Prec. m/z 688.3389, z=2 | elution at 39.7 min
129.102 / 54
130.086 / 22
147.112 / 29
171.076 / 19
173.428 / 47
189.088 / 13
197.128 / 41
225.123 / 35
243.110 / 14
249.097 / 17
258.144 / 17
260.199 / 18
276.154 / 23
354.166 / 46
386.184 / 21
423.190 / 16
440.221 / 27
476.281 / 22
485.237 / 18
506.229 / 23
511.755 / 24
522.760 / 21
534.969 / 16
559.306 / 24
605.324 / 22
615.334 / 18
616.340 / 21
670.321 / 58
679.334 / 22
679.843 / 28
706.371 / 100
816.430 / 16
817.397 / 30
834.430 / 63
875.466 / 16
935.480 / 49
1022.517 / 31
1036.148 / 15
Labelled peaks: y1 +K = 147.112, y4 +SNK = 476.281, y5 +E = 605.324, y6 +T = 706.371, y7 +Q = 834.430, y8 +T = 935.480, y9 +S = 1022.517, y9^2 = 511.755, b2 +(-17.03)-QL = 225.123, b3 +E = 354.166, y1-H2O = 129.102, y1-NH3 = 130.086, y7-NH3 = 817.397, b4-H2O = 423.190, a2 = 197.128, precursor-H2O^2 = 679.334, int(ST-H2O) = 171.076, int(ST) = 189.088
Proposed sequence: (-17.03)-QLESTQTESNKK, 99%
Modifications: cyclisation to pyroglutamate on the N-terminus
Chemical formula: C56H94N16O24
Calculated monoisotopic mass: 1374.6627 Da
Precursor error: +0.4 ppm
Cleavages seen: 8 of 11
Protein's organism: Homo sapiens
Neutral mass: 1374.663 Da
Residues whose order the peaks leave open: Q1-L2, S9-K11

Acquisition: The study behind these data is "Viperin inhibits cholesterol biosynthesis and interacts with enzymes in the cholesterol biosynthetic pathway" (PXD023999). The sample originates from Homo sapiens. Sample conditions: strain: HEK293T; material: cells; genotype: 3x-FLAG empty vector; treatment: anti-FLAG pull-down; extract: anti-FLAG immunoprecipitation. Proteolysis was carried out with trypsin. Instrument and fragmentation method: Orbitrap Fusion, HCD.